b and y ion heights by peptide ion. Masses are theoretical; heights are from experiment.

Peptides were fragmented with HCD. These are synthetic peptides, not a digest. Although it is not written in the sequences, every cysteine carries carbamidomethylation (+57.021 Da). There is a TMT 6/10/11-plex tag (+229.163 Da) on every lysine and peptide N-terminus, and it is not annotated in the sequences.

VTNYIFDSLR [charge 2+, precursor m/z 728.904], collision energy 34
175.12 36 y1
288.20 5 y2
329.24 36 b1
375.24 100 y3
430.29 10 b2
490.26 4 y4
544.33 14 b3
637.33 5 y5
707.39 36 b4
750.41 6 y6
820.48 25 b5
913.48 4 y7
967.55 7 b6
1027.52 7 y8
1082.57 38 b7
1128.57 27 y9
1169.60 9 b8
1282.69 5 b9

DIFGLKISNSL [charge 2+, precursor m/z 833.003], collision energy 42
219.13 2 y2
345.20 100 b1
458.28 33 b2
566.86 28 b6 2+
604.37 1 y9 2+
605.35 20 b3
623.40 8 b7 2+
662.37 30 b4
666.92 5 b8 2+
723.94 8 b9 2+
767.46 1 b10 2+
775.46 19 b5
890.55 7 y6
1003.63 2 y7
1060.66 7 y8
1132.71 1 b6
1207.72 5 y9
1320.81 2 y10

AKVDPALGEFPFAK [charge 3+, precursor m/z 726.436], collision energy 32
346.22 12 y4 2+
376.28 6 y1
379.27 1 b3 2+
419.75 3 y5 2+
436.78 100 b4 2+
447.31 8 y2
485.31 2 b5 2+
520.83 12 b6 2+
577.37 11 b7 2+
594.38 7 y3
605.88 8 b8 2+
670.40 33 b9 2+
691.43 37 y4
743.94 18 b10 2+
838.50 6 y5
872.56 7 b4
967.55 1 y6
1024.57 6 y7
1040.65 1 b6
1137.65 1 y8
1305.74 12 y10
1339.80 2 b9
1486.87 2 b10

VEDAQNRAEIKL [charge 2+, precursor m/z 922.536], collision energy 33
329.24 14 b1
458.28 11 b2
489.36 15 y2
521.78 2 b7 2+
573.31 37 b3
600.87 2 y8 2+
602.44 19 y3
621.82 7 b9 2+
636.39 100 y9 2+
644.35 4 b4
678.36 4 b10 2+
693.90 26 y10 2+
731.49 3 y4
758.42 2 y11 2+
772.40 3 b5
802.52 10 y5
856.99 41 b11 2+
886.45 4 b6
1042.55 4 b7
1242.63 11 b9
1271.76 21 y9
1355.71 4 b10
1386.79 4 y10
1515.83 6 y11

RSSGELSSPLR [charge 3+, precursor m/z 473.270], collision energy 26
175.12 99 y1
193.13 6 y3 2+
193.64 7 b1 2+
236.65 4 y4 2+
237.16 10 b2 2+
280.16 2 y5 2+
280.67 5 b3 2+
288.20 3 y2
309.18 6 b4 2+
336.71 3 y6 2+
373.70 63 b5 2+
385.26 26 y3
430.25 19 b6 2+
472.29 24 y4
517.28 96 b8 2+
559.32 73 y5
560.34 22 b3
565.80 15 b9 2+
617.36 2 b4
622.35 100 b10 2+
672.40 35 y6
746.40 6 b5
801.45 4 y7
858.47 4 y8
859.48 6 b6
945.50 6 y9
946.52 5 b7
1032.53 2 y10
1033.55 5 b8

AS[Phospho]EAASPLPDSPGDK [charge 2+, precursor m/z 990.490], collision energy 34
301.21 22 b1
376.28 100 y1
468.21 5 b2
491.30 6 y2
548.32 4 y3
597.25 8 b3
645.38 49 y4
668.29 16 b4
692.37 2 y12 2+
732.41 80 y5
739.32 13 b5
826.35 4 b6
847.44 4 y6
944.49 68 y7
1036.49 7 b8
1057.57 4 y8
1154.63 27 y9
1241.66 12 y10
1248.57 4 b10
1312.69 6 y11
1383.73 3 y12
1512.77 2 y13

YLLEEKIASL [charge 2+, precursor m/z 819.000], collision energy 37
393.23 92 b1
506.32 72 b2
617.88 100 b6 2+
619.40 32 b3
674.42 83 b7 2+
709.94 72 b8 2+
748.44 32 b4
753.45 39 b9 2+
760.51 28 y5
877.49 34 b5
889.56 19 y6
1018.60 33 y7
1131.68 31 y8
1244.77 28 y9
1347.83 6 b7

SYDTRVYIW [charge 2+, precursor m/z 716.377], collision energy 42
205.10 13 y1
317.20 18 b1
318.18 5 y2
426.72 21 b5 2+
476.26 5 b6 2+
480.27 14 b2
557.79 7 b7 2+
595.29 100 b3
696.34 13 b4
736.41 5 y5
837.46 73 y6
952.49 3 y7
1115.55 3 y8